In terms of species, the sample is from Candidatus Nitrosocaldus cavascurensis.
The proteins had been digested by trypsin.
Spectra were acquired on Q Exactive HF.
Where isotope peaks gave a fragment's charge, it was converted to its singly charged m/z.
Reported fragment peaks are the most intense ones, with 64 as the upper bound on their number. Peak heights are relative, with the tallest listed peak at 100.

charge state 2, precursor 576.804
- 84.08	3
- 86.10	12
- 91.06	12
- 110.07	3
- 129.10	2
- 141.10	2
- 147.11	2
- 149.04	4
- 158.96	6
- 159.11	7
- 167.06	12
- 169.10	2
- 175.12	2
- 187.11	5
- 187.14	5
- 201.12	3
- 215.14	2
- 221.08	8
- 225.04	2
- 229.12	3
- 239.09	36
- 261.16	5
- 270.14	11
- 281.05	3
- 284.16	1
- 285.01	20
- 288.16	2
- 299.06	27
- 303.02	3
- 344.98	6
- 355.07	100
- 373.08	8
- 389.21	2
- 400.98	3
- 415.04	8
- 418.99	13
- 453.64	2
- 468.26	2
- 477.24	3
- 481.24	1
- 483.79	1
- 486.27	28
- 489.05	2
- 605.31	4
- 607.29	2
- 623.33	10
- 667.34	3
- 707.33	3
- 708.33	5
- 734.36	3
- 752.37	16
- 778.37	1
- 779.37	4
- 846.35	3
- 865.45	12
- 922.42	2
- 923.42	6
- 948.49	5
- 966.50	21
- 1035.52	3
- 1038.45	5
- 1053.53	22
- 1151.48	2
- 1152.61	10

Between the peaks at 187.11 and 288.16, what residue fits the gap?
It works out to 101.05, which fits threonine (T) (residue mass 101.05).

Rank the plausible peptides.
{"VSTIEHPQGGK": "confident"}

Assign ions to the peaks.
mz,ion
84.08,imm(K-NH3)
86.10,imm(L/I)
110.07,imm(H)
129.10,y(1)-H2O
147.11,y(1)
159.11,a(2)
169.10,b(2)-H2O
187.11,b(2)
261.16,y(3)
270.14,b(3)-H2O
288.16,b(3)
389.21,y(4)
481.24,int TIEH
486.27,y(5)
623.33,y(6)
667.34,b(6)
734.36,y(7)-H2O
752.37,y(7)
865.45,y(8)
948.49,y(9)-H2O
966.50,y(9)
1035.52,y(10)-H2O
1053.53,y(10)
1152.61,parent

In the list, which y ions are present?
y1, y3, y4, y5, y6, y7, y8, y9 and y10.

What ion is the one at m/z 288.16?
The peak at m/z 288.16 comes from b(3), that is, the first 3 residues (VST), charge 1+.

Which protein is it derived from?
Uncharacterized protein (NCAV_1162, A0A2K5ARU7), residues 49 to 59.

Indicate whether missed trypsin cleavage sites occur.
No site was missed.